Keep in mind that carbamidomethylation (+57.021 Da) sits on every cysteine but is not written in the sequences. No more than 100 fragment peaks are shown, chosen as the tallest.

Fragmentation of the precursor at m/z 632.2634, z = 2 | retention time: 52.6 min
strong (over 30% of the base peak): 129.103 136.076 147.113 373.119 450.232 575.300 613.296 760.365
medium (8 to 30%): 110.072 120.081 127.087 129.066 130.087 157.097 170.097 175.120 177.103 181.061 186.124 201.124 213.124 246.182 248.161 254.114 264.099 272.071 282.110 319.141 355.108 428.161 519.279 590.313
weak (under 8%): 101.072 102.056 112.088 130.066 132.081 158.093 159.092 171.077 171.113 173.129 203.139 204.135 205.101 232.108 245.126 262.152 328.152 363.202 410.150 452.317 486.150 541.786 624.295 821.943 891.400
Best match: (-17.03)-QCTMFYSTSR (99%)
Elemental formula: C53H78N14O18S2 | Theoretical neutral mass: 1262.5060 Da | Mass error: +4.9 ppm | Share of listed intensity explained: 41% | Backbone bonds with an ion: 8 of 9 | Species: Equus caballus | Order not shown by the fragments: Q1-C2
Peak assignments:
immonium Q 101.072
immonium R-NH3 112.088
immonium F 120.081
immonium Y 136.076
y1-NH3+ 158.093
y1+ 175.120
y2-NH3+ 245.126
y2+ 262.152
b2+ 272.071
b3-H2O+ 355.108
y3+ 363.202
b3+ 373.119
y4+ 450.232
b4-H2O+ 486.150
y5+ 613.296
y6+ 760.365
y7+ 891.400

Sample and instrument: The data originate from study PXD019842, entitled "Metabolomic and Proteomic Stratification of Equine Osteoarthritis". This one is from Equus caballus. Recorded for this sample: material: synovial fluid; extract: ProteoMiner depleted. Protease for the digest: trypsin. The experiment used Q Exactive as its mass spectrometer.